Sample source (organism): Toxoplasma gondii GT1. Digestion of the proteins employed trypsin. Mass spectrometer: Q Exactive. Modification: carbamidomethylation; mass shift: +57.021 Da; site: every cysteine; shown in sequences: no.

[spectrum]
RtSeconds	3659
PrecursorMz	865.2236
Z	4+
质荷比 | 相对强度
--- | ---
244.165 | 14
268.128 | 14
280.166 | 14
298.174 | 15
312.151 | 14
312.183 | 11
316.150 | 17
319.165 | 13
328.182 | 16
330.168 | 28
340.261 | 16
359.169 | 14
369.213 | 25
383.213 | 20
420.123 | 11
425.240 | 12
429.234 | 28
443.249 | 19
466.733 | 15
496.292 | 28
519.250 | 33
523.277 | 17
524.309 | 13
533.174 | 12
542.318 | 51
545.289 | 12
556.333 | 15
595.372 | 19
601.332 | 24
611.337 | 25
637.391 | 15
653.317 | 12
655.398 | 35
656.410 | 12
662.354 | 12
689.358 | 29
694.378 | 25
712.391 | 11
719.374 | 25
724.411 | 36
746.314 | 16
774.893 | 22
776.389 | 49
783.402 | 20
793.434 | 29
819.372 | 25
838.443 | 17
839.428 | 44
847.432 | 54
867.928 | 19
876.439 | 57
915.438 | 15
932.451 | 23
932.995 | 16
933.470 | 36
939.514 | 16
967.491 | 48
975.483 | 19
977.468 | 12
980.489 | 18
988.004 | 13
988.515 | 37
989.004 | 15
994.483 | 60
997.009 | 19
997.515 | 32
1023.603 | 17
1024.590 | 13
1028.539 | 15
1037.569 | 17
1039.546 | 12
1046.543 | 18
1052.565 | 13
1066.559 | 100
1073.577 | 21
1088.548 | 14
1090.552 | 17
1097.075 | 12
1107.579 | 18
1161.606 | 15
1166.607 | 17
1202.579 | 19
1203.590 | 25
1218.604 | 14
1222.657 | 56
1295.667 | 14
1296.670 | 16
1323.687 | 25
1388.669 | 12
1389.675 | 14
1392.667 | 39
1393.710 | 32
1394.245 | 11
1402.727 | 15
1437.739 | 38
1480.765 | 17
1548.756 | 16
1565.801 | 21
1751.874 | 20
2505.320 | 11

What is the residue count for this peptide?
Residue count: 31.

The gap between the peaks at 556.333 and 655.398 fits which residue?
The residue matching the gap of 99.065 is valine (V), residue mass 99.068.

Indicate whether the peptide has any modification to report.
None to report.

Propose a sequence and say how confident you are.
ILISEVPTVAIETVQIWQNTGVVQDEVLAHR
P(correct): 99%

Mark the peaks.
280.17 = int. VPT-H2O, 298.17 = int. VPT, 312.18 = y2, 316.15 = int. SEV, 340.26 = b3, 369.21 = int. PTVA, 383.21 = y3, 429.23 = int. ISEV, 443.25 = int. LISE, 496.29 = y4, 556.33 = b5, 595.37 = y5, 611.34 = int. PTVAIE, 637.39 = b6-H2O, 655.40 = b6, 662.35 = y12++, 719.37 = y13++, 724.41 = y6, 774.89 = y14-NH3++, 783.40 = y14++, 839.43 = y7, 867.93 = y15-NH3++, 876.44 = y15++, 933.00 = y16++, 967.49 = y8, 988.00 = y17-H2O++, 988.52 = y17-NH3++, 997.01 = y17++, 997.52 = y17++ 13C, 1023.60 = b10, 1046.54 = y18++, 1066.56 = y9, 1088.55 = y19-NH3++, 1097.08 = y19++, 1161.61 = y20++, 1222.66 = y11, 1323.69 = y12, 1393.71 = y25-NH3++, 1437.74 = y13, 1548.76 = y14-NH3, 1565.80 = y14, 1751.87 = y15

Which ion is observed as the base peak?
The annotation at m/z 1066.559 is y9, which stands for the last 9 residues (VQDEVLAHR), charge 1+.

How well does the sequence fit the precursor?
The error is +1.0 ppm relative to the theoretical m/z of 865.2227.

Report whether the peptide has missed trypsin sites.
No, none.